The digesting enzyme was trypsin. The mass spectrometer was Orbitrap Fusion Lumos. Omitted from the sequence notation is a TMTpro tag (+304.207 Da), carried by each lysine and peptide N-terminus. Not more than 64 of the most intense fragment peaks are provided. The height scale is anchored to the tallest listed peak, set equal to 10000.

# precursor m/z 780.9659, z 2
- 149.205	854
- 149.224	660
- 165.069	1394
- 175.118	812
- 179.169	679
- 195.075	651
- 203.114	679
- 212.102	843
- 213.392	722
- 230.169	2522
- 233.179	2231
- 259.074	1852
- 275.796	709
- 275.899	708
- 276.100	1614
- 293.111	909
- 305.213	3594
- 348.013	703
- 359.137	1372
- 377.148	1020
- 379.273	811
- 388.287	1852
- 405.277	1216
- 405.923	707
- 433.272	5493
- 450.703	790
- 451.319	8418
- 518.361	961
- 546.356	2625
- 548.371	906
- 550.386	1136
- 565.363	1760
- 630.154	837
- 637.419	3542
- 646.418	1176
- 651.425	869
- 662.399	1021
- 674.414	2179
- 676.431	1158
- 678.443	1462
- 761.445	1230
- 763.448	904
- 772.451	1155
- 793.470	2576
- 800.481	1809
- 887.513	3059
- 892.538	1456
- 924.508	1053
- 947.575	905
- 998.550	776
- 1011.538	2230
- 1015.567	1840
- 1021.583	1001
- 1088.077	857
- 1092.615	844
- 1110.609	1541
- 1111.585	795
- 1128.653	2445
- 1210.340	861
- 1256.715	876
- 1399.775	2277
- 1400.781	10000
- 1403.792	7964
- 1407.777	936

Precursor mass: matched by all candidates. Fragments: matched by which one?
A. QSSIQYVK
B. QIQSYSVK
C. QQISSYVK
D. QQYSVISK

The answer is B.

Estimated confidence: firm, 99%
Assigned peaks: 451.319 = y1, 550.386 = y2, 637.419 = y3, 800.481 = y4, 887.513 = y5, 1015.567 = y6, 1128.653 = y7, 433.272 = b1, 546.356 = b2, 674.414 = b3, 761.445 = b4, 924.508 = b5, 1011.538 = b6, 1110.609 = b7, 998.550 = y6-NH3, 405.277 = a1, 518.361 = a2, 646.418 = a3, 772.451 = precursor-NH3++, 305.213 = tag ion